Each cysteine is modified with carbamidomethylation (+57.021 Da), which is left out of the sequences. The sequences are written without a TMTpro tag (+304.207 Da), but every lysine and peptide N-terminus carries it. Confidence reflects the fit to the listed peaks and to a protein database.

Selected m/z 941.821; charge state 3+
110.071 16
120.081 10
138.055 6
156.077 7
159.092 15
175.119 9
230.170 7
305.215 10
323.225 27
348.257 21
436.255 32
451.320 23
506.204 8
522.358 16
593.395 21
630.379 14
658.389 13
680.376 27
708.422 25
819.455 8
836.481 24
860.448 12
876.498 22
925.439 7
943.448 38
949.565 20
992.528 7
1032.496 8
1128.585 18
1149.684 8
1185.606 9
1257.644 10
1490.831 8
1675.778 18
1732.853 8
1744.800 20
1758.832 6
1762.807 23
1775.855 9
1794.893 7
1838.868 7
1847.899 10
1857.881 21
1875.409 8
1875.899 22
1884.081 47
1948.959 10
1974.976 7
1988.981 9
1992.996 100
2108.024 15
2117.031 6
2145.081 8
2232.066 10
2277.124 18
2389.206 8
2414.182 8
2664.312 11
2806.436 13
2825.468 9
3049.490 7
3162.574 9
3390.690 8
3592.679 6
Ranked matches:
1. MPFPVN[Deamidated]HGASSEDSLLQDAAK - 0.98
Explained intensity: 32%
Bond coverage: 12 of 20
From protein: Ubiquitin carboxyl-terminal hydrolase isozyme L1 (Uchl1, Q00981)
Position in protein: 179-199
Neutral mass: 2822.441 Da
What each peak is: 451.32 y1+, 522.36 y2+, 593.40 y3+, 708.42 y4+, 836.48 y5+, 949.57 y6+, 1149.68 y8+, 436.26 b1+, 680.38 b3+, 876.50 b5+, 1128.59 b7+, 1185.61 b8+, 819.46 y5-NH3+, 1857.88 b15-NH3+, 110.07 immonium H, 120.08 immonium F, 305.22 intact tag

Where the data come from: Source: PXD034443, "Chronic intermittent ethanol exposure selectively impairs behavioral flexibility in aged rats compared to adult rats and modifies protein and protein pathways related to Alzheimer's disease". Species sampled: Rattus norvegicus. The sample was digested using trypsin. Analysis was carried out on Q Exactive HF.